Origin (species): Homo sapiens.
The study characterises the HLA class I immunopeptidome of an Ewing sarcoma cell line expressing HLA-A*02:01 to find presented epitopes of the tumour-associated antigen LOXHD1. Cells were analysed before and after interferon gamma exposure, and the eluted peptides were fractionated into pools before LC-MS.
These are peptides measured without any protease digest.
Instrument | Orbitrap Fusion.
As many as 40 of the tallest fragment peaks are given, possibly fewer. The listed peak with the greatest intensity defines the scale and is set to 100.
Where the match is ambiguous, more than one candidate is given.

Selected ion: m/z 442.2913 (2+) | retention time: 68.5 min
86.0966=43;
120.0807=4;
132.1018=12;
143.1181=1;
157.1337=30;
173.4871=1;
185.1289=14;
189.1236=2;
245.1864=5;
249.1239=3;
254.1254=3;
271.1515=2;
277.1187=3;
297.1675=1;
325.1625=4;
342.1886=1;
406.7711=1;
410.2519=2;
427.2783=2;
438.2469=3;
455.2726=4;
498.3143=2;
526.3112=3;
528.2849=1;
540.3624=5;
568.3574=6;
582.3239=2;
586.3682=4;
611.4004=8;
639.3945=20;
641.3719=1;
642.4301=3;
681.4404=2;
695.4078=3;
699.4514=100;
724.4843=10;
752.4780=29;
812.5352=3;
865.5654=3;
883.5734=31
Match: ALGGRALLL
Certainty: near certain, 99%
Elemental formula: C40H74N12O10; Theoretical neutral mass: 882.5651 Da; Bonds covered: 7 of 8; Precursor neutral mass: 882.568 Da; Residues whose order the peaks leave open: G4-R5
Peak annotations: 132.1018 = y1; 245.1864 = y2; 642.4301 = y6; 699.4514 = y7; 812.5352 = y8; 406.7711 = y8^2; 185.1289 = b2; 455.2726 = b5; 526.3112 = b6; 639.3945 = b7; 752.4780 = b8; 438.2469 = b5-17; 157.1337 = a2; 427.2783 = a5; 498.3143 = a6; 611.4004 = a7; 724.4843 = a8; 883.5734 = precursor; 271.1515 = internal GGR; 342.1886 = internal GGRA; 86.0966 = immonium L/I